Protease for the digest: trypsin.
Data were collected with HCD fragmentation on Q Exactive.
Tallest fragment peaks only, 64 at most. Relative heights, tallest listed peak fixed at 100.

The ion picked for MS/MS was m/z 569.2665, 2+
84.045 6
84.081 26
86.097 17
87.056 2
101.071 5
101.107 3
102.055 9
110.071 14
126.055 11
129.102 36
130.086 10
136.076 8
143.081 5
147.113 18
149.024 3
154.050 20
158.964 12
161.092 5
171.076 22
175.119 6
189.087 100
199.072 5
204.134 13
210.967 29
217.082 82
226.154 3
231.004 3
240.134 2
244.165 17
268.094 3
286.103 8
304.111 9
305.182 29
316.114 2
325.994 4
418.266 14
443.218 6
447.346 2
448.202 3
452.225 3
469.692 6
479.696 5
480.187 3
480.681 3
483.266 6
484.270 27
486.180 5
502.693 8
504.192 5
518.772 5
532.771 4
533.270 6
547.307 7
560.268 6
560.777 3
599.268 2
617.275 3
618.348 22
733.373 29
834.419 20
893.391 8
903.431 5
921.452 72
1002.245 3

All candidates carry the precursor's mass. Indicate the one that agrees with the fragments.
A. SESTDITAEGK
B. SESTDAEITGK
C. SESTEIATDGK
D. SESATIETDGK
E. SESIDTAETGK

Choice B, SESTDAEITGK. b and y ions that find a matching peak: 8 for A, 11 for B, 7 for C, 6 for D and 7 for E.

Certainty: 0.99
Assignments: 84.045 is immonium E-H2O | 84.081 is immonium K-NH3 | 86.097 is immonium L/I | 101.107 is immonium K | 102.055 is immonium E | 129.102 is y1-H2O | 130.086 is y1-NH3 | 147.113 is y1 | 189.087 is a2 | 199.072 is b2-H2O | 204.134 is y2 | 217.082 is b2 | 286.103 is b3-H2O | 304.111 is b3 | 305.182 is y3 | 316.114 is internal DAE | 418.266 is y4 | 452.225 is y9-H2O++ | 547.307 is y5 | 618.348 is y6 | 733.373 is y7 | 834.419 is y8 | 921.452 is y9